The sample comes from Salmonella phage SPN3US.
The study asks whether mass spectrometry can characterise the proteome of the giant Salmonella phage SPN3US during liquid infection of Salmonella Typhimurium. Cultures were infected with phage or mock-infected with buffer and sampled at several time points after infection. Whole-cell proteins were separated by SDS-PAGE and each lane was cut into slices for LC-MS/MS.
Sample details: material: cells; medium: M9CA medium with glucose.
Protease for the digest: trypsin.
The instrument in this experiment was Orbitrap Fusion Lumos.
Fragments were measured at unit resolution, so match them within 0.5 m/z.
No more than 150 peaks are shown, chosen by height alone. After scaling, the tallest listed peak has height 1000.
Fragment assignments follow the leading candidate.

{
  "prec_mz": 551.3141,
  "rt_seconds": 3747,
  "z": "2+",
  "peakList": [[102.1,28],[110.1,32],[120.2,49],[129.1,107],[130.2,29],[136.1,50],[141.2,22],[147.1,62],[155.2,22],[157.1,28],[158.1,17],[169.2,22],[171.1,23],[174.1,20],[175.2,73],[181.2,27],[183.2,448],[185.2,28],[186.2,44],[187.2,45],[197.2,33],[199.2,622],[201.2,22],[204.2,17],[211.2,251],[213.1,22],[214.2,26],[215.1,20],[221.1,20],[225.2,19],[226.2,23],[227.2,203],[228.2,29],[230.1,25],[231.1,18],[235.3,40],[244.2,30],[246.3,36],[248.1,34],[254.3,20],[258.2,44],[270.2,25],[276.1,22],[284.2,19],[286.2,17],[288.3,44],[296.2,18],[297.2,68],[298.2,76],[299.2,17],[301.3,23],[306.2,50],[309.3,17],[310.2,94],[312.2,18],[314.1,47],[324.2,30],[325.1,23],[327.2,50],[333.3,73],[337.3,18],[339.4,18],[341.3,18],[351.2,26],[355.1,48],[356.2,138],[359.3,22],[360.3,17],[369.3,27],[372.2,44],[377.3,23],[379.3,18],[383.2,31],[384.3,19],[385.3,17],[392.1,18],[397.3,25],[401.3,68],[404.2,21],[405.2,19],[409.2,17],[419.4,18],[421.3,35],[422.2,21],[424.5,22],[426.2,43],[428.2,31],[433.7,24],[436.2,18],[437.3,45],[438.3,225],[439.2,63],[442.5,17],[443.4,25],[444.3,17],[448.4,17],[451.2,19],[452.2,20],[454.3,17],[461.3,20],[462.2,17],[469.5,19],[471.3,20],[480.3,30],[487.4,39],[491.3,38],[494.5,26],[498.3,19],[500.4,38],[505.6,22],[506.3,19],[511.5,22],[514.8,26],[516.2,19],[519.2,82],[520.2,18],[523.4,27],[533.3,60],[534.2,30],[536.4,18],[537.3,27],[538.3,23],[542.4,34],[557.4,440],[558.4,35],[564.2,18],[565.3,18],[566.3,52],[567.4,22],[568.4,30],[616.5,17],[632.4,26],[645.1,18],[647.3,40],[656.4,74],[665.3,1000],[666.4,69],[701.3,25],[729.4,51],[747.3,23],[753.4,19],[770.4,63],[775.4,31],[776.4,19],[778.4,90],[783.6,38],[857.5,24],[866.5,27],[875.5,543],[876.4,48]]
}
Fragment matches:
y1 147.1
y2 310.2
y5 665.3
y6 778.4
y7 875.5
y7++ 438.3
b2 227.2
b3 324.2
b4 437.3
y1-H2O 129.1
y5-H2O 647.3
b3-H2O 306.2
a2 199.2
imm(Y) 136.1
y5 isotope 666.4
y7 isotope 876.4
Peptide: IIPLPEEYK, 99%
Monoisotopic mass: 1100.6118 Da | Error: +1.7 ppm | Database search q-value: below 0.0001 | Order not shown by the fragments: P5-E7